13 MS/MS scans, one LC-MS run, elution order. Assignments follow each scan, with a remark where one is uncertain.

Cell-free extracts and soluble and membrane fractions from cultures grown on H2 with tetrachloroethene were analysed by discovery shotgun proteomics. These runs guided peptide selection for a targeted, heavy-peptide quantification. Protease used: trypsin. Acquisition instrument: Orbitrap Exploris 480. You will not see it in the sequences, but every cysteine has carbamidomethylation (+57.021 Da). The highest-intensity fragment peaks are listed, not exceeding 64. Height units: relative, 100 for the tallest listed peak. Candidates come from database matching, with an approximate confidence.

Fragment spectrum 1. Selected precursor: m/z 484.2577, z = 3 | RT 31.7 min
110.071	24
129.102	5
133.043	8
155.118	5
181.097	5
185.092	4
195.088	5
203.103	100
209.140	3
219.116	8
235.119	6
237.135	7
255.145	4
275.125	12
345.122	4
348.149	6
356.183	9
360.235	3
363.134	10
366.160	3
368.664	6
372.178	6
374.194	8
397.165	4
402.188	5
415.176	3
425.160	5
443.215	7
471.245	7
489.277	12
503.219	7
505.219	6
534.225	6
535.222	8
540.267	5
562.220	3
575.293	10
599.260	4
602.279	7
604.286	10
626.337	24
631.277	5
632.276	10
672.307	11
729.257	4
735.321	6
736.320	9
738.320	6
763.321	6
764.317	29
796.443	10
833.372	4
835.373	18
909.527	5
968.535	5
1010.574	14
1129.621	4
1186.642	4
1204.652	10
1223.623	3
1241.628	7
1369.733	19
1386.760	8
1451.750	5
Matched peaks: {"y_3": 360.235, "y_4": 489.277, "y_5": 626.337, "y_7": 796.443, "y_8": 909.527, "y_9": 1010.574, "y_11": 1204.652, "y_1-H2O": 129.102, "y_10-H2O": 1129.621, "y_11-H2O": 1186.642, "a_2": 219.116, "Imm-H": 110.071}
Leading candidate: M[Oxidation]VGHTIAVHEGRK [99%]
Elemental formula: C61H103N21O18S; Mass error: +0.1 ppm; Explained intensity: 21%; Measured neutral mass: 1449.751 Da

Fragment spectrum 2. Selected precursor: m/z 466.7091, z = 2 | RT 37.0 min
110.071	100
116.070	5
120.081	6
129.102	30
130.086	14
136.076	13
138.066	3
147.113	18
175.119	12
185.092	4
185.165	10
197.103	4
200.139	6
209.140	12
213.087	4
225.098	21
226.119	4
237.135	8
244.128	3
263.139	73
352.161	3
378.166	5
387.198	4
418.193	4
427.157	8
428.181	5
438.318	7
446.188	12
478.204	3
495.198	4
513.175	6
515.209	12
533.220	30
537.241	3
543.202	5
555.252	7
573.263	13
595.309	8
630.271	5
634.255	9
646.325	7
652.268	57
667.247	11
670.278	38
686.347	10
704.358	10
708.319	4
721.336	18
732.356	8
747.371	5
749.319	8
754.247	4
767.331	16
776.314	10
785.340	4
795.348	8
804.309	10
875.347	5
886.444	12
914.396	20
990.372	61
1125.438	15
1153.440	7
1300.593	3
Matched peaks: {"y_2": 263.139, "y_3": 378.166, "y_6": 708.319, "y_7": 795.348, "b_2": 225.098, "b_4": 427.157, "b_5": 555.252, "b_6": 670.278, "b_7": 767.331, "b_5-H2O": 537.241, "b_6-H2O": 652.268, "b_7-H2O": 749.319, "a_2": 197.103, "internal DP-CO": 185.092, "internal DP": 213.087, "internal DK": 244.128, "internal SSDK": 418.193, "internal SDKD": 446.188, "Imm-H": 110.071, "Imm-F": 120.081}
Leading candidate: HSSDKDPF [99%]
Elemental formula: C40H57N11O15; Mass error: +0.1 ppm; Explained intensity: 45%; Measured neutral mass: 931.404 Da

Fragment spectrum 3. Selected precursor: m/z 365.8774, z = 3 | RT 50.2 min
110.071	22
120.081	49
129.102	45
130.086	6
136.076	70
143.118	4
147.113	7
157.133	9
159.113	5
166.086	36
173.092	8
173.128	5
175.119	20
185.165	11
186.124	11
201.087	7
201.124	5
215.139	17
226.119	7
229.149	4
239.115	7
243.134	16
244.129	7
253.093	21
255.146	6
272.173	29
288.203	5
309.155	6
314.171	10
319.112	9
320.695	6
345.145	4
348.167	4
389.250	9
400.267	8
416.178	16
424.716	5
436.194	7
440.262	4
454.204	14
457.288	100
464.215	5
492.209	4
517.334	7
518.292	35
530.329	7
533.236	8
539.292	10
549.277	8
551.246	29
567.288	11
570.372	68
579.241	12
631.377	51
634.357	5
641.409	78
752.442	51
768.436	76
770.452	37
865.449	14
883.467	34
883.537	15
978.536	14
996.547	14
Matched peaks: {"y_1": 175.119, "y_2": 288.203, "y_3": 389.250, "y_4": 518.292, "y_5": 631.377, "y_6": 768.436, "y_7": 883.467, "y_8": 996.547, "y_3-H2O²⁺": 186.124, "y_7-H2O": 865.449, "y_8-H2O": 978.536, "a_2": 185.165, "Imm-H": 110.071}
Leading candidate: VLDHLETLR [99%]
Elemental formula: C48H82N14O15; Mass error: +1.8 ppm; Explained intensity: 26%; Measured neutral mass: 1094.610 Da

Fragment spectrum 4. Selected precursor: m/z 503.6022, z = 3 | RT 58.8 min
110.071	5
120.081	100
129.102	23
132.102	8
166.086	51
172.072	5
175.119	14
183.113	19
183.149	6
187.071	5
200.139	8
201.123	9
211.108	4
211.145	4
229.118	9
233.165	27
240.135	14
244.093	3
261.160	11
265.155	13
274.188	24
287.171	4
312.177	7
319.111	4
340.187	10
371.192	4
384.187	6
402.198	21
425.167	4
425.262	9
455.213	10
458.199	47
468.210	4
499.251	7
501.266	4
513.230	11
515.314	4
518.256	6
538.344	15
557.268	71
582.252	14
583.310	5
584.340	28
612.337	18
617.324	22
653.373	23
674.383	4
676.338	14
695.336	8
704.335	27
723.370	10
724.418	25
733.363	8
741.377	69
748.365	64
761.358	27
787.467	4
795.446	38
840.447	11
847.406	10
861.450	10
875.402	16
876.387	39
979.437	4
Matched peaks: {"y_1": 175.119, "y_2": 312.177, "y_3": 425.262, "y_4": 538.344, "y_5": 653.373, "y_6": 724.418, "y_7": 795.446, "y_4-NH3²⁺": 261.160, "b_2-NH3": 211.108, "b_6-H2O": 582.252, "b_7-H2O": 695.336, "a_2": 200.139, "Imm-H": 110.071}
Leading candidate: QVEGEGLAADLLHR at M+1 [99%]
Elemental formula: C64H106N20O22; Explained intensity: 16%; Measured neutral mass: 1507.785 Da (M+1 peak)

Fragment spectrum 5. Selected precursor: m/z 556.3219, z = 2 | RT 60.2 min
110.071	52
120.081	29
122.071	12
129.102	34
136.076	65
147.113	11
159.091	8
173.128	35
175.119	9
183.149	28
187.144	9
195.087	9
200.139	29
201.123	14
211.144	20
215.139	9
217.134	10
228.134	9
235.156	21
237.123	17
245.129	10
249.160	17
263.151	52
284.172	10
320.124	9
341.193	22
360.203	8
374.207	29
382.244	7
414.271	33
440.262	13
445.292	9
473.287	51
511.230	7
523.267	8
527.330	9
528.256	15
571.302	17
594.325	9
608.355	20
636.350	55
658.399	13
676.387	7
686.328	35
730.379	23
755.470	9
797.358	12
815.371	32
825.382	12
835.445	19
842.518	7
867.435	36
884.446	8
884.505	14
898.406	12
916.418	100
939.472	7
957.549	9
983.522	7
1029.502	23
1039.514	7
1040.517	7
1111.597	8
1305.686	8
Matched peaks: {"y_1": 147.113, "y_4": 414.271, "y_7": 755.470, "y_8": 884.505, "b_2": 228.134, "y_1-H2O": 129.102, "a_2": 200.139}
Leading candidate: NLEELVPAVK [60%]
Measured neutral mass: 1110.629 Da

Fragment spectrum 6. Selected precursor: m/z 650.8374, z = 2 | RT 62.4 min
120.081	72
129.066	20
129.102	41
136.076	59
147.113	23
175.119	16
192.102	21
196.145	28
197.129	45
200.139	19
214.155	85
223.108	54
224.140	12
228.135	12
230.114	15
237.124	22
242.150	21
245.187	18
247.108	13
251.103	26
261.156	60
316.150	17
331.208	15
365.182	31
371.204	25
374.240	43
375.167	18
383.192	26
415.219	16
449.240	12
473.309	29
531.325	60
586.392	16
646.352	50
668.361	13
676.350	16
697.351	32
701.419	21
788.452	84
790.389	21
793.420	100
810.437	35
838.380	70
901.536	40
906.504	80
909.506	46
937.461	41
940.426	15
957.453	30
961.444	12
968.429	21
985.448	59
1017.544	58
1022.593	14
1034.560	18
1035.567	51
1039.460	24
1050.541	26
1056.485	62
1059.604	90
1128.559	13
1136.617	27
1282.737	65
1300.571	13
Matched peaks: {"y_1": 175.119, "y_3": 331.208, "y_5": 531.325, "y_6": 646.352, "y_7": 793.420, "y_8": 906.504, "y_9": 1034.560, "y_9-NH3": 1017.544, "b_2-H2O": 247.108, "b_3-H2O": 375.167, "a_2": 237.124, "a_3": 365.182, "internal DSI": 316.150, "Imm-F": 120.081, "Imm-Y": 136.076, "y_9 isotope": 1035.567}
Leading candidate: YTQLFDSIGVR at M+2 [90%]
Elemental formula: C59H91N15O18; Explained intensity: 30%; Measured neutral mass: 1299.660 Da (M+2 peak)

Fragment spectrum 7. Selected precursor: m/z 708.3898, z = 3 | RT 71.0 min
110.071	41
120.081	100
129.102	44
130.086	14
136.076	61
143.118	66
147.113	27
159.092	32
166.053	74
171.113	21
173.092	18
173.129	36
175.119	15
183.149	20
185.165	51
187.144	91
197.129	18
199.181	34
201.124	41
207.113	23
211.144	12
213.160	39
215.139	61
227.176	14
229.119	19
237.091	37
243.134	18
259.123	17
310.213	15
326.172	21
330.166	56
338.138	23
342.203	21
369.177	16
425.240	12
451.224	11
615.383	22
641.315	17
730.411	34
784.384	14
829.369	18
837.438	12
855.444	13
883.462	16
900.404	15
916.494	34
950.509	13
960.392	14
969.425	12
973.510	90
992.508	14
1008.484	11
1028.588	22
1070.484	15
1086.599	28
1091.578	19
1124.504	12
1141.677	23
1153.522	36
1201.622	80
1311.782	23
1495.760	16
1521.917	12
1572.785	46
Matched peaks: {"y_1": 147.113, "y_3²⁺": 187.144, "y_8": 1028.588, "y_9": 1141.677, "y_11": 1311.782, "y_13": 1521.917, "b_2": 171.113, "y_1-H2O": 129.102, "y_1-NH3": 130.086, "a_2": 143.118, "Imm-H": 110.071, "Imm-Y": 136.076}
Leading candidate: GISDDNPLGIIYNQHIIIK [90%]
Elemental formula: C96H155N25O29; Mass error: +2.5 ppm; Explained intensity: 23%; Measured neutral mass: 2122.148 Da

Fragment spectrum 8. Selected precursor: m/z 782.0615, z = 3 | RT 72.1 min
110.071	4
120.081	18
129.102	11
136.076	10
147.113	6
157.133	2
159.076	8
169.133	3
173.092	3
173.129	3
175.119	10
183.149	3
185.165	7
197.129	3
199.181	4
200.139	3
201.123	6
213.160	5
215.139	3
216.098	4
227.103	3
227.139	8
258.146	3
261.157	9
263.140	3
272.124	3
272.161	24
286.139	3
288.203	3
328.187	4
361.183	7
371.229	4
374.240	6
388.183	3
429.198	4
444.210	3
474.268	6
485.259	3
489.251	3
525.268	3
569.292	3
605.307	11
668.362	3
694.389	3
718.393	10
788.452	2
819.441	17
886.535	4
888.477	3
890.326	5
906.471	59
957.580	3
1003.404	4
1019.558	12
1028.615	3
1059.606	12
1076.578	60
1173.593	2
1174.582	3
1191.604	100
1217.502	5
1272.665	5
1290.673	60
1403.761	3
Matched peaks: {"y_1": 147.113, "y_2": 261.157, "y_3": 374.240, "y_8": 886.535, "y_9": 957.580, "y_10": 1028.615, "b_8": 890.326, "b_9": 1003.404, "b_11": 1217.502, "y_1-H2O": 129.102}
Leading candidate: IMDANDDDLVDVAATGQILLNK [90%]
Elemental formula: C99H166N26O37S; Mass error: -0.1 ppm; Explained intensity: 9%; Measured neutral mass: 2343.163 Da

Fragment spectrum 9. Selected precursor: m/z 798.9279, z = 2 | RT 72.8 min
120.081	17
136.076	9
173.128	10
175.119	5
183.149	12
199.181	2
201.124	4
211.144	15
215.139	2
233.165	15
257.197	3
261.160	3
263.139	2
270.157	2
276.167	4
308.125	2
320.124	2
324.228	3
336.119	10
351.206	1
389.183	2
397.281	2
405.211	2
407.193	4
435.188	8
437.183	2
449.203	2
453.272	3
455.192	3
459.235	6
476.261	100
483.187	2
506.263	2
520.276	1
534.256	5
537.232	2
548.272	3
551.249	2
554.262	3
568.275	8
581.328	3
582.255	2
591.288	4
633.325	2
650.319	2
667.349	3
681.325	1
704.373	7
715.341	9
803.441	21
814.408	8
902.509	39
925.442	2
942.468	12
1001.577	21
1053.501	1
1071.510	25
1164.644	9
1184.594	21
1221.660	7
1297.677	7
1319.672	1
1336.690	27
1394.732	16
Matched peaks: {"y_1": 175.119, "y_4": 476.261, "y_5": 591.288, "y_6": 704.373, "y_7": 803.441, "y_8": 902.509, "y_9": 1001.577, "y_10": 1164.644, "y_11": 1221.660, "y_12": 1336.690, "b_2": 261.160, "y_4-NH3": 459.235, "y_12-NH3": 1319.672, "a_2": 233.165, "internal YV": 263.139, "internal FN[Deamidated]G": 320.124, "internal N[Deamidated]GY": 336.119, "internal N[Deamidated]GYV": 435.188, "internal FN[Deamidated]GY": 483.187, "Imm-F": 120.081, "Imm-Y": 136.076}
Leading candidate: LFN[Deamidated]GYVVVIDPGFR [99%]
Elemental formula: C77H113N17O20; Mass error: +4.0 ppm; Explained intensity: 59%; Measured neutral mass: 1595.841 Da

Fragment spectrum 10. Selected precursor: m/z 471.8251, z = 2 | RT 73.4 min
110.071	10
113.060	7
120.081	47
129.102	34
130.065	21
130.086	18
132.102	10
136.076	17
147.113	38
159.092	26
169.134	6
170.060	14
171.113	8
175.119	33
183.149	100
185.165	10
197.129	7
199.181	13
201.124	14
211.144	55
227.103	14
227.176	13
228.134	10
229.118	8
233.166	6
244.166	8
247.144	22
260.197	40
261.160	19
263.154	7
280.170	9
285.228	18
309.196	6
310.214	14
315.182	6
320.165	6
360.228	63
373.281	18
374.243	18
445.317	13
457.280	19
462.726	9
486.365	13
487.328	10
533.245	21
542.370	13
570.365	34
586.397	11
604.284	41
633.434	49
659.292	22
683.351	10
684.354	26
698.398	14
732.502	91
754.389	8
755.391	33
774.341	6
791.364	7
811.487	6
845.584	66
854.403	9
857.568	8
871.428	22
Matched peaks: {"y_1": 147.113, "y_2": 260.197, "y_3": 373.281, "y_4": 486.365, "y_5": 633.434, "y_6": 732.502, "y_7": 845.584, "b_2": 211.144, "b_3": 310.214, "b_4": 457.280, "b_5": 570.365, "y_1-H2O": 129.102, "y_1-NH3": 130.086, "a_2": 183.149, "a_5": 542.370, "internal LI-CO": 199.181, "internal LI": 227.176, "internal FL-CO": 233.166, "internal VF": 247.144, "internal FL": 261.160, "internal LVF": 360.228, "internal FLI": 374.243, "internal FLIL": 487.328, "Imm-F": 120.081}
Leading candidate: PLVFLILK [99%]
Elemental formula: C49H83N9O9; Mass error: +4.5 ppm; Explained intensity: 60%; Measured neutral mass: 941.636 Da

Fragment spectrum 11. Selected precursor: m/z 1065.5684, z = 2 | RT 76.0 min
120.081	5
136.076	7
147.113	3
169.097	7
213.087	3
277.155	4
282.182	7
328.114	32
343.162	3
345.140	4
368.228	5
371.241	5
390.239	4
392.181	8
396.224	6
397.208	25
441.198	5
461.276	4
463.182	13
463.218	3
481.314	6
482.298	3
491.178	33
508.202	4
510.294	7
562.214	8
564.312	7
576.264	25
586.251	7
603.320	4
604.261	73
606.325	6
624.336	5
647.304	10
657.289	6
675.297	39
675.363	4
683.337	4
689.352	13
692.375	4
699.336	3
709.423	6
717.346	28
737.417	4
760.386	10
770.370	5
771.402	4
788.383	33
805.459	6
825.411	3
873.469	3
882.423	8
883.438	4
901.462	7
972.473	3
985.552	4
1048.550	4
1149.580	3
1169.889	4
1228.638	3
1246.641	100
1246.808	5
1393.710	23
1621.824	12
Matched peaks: {"y_1": 147.113, "y_5": 564.312, "y_6": 692.375, "y_7": 805.459, "y_9": 1048.550, "y_10": 1149.580, "y_11": 1246.641, "y_12": 1393.710, "y_14": 1621.824, "b_5": 396.224, "b_7": 624.336, "b_8": 737.417, "y_11-H2O": 1228.638, "b_7-H2O": 606.325, "a_5": 368.228, "a_8": 709.423, "internal LPA": 282.182, "internal TQD": 345.140, "internal PALD": 397.208, "internal PALDL": 510.294, "internal PTQDLQ": 683.337, "Imm-F": 120.081}
Leading candidate: GGLPALDLFPTQDLQAAFQK [99%]
Elemental formula: C98H152N24O29; Mass error: +3.1 ppm; Explained intensity: 35%; Measured neutral mass: 2129.122 Da

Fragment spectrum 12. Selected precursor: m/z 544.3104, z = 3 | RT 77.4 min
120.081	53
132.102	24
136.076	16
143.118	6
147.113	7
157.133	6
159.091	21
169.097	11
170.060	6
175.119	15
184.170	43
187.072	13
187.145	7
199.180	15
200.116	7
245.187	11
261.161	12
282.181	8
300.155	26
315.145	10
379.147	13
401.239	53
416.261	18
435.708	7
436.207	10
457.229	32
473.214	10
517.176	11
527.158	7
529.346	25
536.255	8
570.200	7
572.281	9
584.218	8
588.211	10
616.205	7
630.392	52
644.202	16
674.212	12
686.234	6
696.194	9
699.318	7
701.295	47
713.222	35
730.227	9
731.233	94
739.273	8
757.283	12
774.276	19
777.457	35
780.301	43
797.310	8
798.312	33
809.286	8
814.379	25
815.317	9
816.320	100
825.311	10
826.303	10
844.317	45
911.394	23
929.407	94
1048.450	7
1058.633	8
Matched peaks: {"y_1": 175.119, "y_3": 416.261, "y_4": 529.346, "y_5": 630.392, "y_6": 777.457, "y_9": 1058.633, "b_4": 473.214, "b_5": 572.281, "Imm-F": 120.081, "Imm-W": 159.091}
Leading candidate: SAWQVPALFTLLQR at M+1 [99%]
Elemental formula: C77H120N20O19; Explained intensity: 18%; Measured neutral mass: 1629.909 Da (M+1 peak)

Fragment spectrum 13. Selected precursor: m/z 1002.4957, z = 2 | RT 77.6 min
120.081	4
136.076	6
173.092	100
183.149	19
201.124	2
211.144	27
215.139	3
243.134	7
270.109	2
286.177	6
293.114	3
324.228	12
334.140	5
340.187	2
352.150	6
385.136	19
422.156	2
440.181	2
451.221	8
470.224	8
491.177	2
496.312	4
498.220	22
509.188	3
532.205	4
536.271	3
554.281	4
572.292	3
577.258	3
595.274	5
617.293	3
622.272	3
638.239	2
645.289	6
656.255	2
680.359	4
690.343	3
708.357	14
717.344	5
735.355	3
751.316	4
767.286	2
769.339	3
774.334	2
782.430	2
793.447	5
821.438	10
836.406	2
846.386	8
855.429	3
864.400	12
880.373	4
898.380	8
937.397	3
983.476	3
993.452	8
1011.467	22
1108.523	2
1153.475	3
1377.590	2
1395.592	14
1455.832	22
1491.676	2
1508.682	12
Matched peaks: {"y_2": 173.092, "y_3": 286.177, "y_5": 496.312, "b_2": 243.134, "b_5": 572.292, "b_6": 735.355, "b_7": 864.400, "b_8": 1011.467, "b_9": 1108.523, "b_12": 1395.592, "b_13": 1508.682, "y_8-H2O": 821.438, "b_5-H2O": 554.281, "b_6-H2O": 717.344, "b_7-H2O": 846.386, "b_8-H2O": 993.452, "b_12-H2O": 1377.590, "a_2": 215.139, "a_7": 836.406, "a_8": 983.476, "internal IP-CO": 183.149, "internal LS": 201.124, "internal IP": 211.144, "internal PGD": 270.109, "internal EY": 293.114, "internal IPI": 324.228, "internal PGDD": 385.136, "internal EYE": 422.156, "internal YEF": 440.181, "internal PGDDI": 498.220, "internal SEYE": 509.188, "internal PGDDIP": 595.274, "Imm-F": 120.081, "Imm-Y": 136.076}
Leading candidate: ELLSEYEFPGDDIPIIPG [99%]
Elemental formula: C93H138N18O31; Mass error: -0.3 ppm; Explained intensity: 72%; Measured neutral mass: 2002.977 Da